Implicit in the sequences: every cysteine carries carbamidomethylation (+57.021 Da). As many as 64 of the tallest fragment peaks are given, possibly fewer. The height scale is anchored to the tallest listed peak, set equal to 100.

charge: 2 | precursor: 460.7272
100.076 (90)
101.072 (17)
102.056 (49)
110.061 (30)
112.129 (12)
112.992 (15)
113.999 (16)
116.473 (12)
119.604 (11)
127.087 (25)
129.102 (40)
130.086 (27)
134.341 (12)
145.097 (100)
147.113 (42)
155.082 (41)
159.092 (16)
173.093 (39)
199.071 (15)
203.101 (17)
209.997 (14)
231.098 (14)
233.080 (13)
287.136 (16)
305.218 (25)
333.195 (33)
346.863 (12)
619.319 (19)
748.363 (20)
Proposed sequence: ATESQAWK (0.95)
PTMs: none; Formula: C40H61N11O14; Mass error: -0.1 ppm; Matched intensity: 62%; Bond coverage: 4 of 7; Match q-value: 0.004; Taxon: Cupriavidus necator; Stretches of unproven order: A1-T2, S4-A6
Matched peaks: 147.113 is y_1 +K; 333.195 is y_2 +W; 619.319 is y_5 +SQA; 748.363 is y_6 +E; 173.093 is b_2 +AT; 129.102 is y_1-H2O; 130.086 is y_1-NH3; 155.082 is b_2-H2O; 145.097 is a_2; 203.101 is internal-TE-CO; 231.098 is internal-TE; 287.136 is internal-SQA; 101.072 is immonium Q; 102.056 is immonium E; 159.092 is immonium W

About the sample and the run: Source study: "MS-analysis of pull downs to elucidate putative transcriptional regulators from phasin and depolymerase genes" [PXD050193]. The sample derives from Cupriavidus necator H16. Experimental condition: strain: Re2058/pCB113 (derived from H16); material: promoter pull-down eluate from crude protein extract; medium: mineral salts medium with canola oil and urea; treatment: promoter DNA pull-down. Enzyme: trypsin. Instrument of acquisition: Q Exactive HF. Note that fragments of known charge are reported as if singly charged.